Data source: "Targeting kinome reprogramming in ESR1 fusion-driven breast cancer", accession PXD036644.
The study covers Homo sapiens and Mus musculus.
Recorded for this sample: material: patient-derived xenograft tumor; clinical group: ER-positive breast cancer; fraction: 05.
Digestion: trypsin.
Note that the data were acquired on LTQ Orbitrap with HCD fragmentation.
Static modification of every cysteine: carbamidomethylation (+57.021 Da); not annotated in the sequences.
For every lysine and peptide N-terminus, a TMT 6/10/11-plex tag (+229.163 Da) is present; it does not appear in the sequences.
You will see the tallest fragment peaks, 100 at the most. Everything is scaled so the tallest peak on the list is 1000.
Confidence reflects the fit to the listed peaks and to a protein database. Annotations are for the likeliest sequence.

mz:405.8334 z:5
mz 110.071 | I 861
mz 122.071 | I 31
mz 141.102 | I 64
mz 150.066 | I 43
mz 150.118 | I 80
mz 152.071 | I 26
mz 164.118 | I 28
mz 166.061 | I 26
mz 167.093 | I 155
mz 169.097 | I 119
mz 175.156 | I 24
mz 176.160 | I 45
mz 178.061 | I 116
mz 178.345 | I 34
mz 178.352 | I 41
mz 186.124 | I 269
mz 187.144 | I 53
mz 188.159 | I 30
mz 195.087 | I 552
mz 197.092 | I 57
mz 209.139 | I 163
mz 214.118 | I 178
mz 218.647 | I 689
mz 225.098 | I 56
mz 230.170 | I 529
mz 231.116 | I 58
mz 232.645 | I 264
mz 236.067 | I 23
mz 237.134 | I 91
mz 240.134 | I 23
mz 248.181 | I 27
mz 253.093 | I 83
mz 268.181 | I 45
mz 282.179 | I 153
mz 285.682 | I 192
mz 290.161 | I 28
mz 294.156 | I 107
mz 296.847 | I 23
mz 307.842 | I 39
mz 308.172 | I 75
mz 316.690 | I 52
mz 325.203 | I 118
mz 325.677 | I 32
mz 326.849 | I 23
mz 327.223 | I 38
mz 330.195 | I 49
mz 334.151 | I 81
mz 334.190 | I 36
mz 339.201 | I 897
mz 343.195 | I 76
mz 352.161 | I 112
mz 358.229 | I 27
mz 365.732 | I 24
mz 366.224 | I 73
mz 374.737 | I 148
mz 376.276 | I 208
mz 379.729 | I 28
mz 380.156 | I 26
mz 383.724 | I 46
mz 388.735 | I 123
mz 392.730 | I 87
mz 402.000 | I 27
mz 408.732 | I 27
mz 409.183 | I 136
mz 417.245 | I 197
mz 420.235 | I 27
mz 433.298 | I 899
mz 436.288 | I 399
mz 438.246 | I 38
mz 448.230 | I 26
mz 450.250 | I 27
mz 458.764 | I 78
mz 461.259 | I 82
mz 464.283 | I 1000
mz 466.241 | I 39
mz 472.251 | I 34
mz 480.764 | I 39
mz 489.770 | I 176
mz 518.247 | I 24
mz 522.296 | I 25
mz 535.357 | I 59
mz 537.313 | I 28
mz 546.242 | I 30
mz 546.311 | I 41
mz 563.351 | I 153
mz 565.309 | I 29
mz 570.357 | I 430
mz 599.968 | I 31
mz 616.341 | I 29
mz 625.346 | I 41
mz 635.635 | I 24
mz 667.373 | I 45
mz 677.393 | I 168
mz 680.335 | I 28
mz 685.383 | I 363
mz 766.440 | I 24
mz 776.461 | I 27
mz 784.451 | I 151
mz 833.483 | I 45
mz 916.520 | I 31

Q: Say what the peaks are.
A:
y1 376.276
y2 433.298
y3 570.357
y3 2+ 285.682
y4 685.383
y4 2+ 343.195
y5 784.451
y5 2+ 392.730
y6 2+ 461.259
y6 3+ 307.842
y7 2+ 489.770
y7 3+ 326.849
y8 2+ 546.311
y10 2+ 625.346
b1 327.223
b2 464.283
b2 2+ 232.645
b3 563.351
b3 2+ 282.179
b4 677.393
b4 2+ 339.201
b5 776.461
b5 2+ 388.735
b6 833.483
b6 2+ 417.245
y4-H2O 667.373
y4-H2O 2+ 334.190
y5-H2O 766.440
y5-H2O 2+ 383.724
y7-H2O 2+ 480.764
y10-H2O 2+ 616.341
b4-H2O 2+ 330.195
b5-H2O 2+ 379.729
b6-NH3 2+ 408.732
b7-H2O 916.520
b7-H2O 2+ 458.764
a2 436.288
a3 535.357
internal GH-CO 167.093
internal VN-CO 186.124
internal GH 195.087
internal HV-CO 209.139
internal VN 214.118
internal DH-CO 225.098
internal HV 237.134
internal DH 253.093
internal GHV 294.156
internal IGH 308.172
internal HVD 352.161
internal GHVD 409.183
imm H 110.071
cleaved tag 230.170

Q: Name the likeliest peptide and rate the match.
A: PHVNVGTIGHVDHGK [near certain]

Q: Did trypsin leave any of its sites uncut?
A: No missed cleavages.